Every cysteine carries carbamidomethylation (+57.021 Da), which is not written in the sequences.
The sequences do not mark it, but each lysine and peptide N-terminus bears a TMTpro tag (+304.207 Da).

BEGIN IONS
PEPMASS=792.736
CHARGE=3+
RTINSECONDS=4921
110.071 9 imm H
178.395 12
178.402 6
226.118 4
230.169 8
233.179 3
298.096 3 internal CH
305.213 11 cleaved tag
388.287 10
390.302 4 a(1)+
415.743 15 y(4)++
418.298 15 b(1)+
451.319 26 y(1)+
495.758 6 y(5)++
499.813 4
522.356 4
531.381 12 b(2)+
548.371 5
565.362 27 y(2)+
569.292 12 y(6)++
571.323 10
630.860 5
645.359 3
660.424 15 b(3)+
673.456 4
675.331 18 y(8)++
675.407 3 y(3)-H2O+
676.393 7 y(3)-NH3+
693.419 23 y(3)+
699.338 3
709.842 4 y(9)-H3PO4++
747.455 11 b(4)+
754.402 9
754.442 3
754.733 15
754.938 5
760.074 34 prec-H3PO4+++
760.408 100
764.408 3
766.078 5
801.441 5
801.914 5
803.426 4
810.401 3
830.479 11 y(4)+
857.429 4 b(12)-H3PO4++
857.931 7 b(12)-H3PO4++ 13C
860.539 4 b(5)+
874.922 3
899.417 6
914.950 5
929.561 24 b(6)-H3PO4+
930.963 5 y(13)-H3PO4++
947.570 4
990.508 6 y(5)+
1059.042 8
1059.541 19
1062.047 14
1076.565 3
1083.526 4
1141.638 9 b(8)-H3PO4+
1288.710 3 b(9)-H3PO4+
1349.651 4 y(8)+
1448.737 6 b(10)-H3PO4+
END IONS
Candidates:
#1 LIESLS(+79.97)PDFCHQNK	secure
Calculated monoisotopic mass: 2375.1842 Da
Cleavages seen: 12 of 13
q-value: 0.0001
From protein: WD repeat and coiled-coil-containing protein (WDCP, Q9H6R7)
Species: Homo sapiens
Order not shown by the fragments: P7-D8

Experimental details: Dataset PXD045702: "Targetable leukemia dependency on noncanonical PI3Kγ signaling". Sample source (organism): Homo sapiens. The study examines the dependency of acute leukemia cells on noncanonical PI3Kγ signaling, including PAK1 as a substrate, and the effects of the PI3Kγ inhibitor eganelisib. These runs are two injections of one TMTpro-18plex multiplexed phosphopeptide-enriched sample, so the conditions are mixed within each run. Experimental condition: extract: phosphopeptide enrichment (Fe-NTA). The proteins were cleaved with trypsin. Instrument: Orbitrap Fusion Lumos; fragmentation: HCD.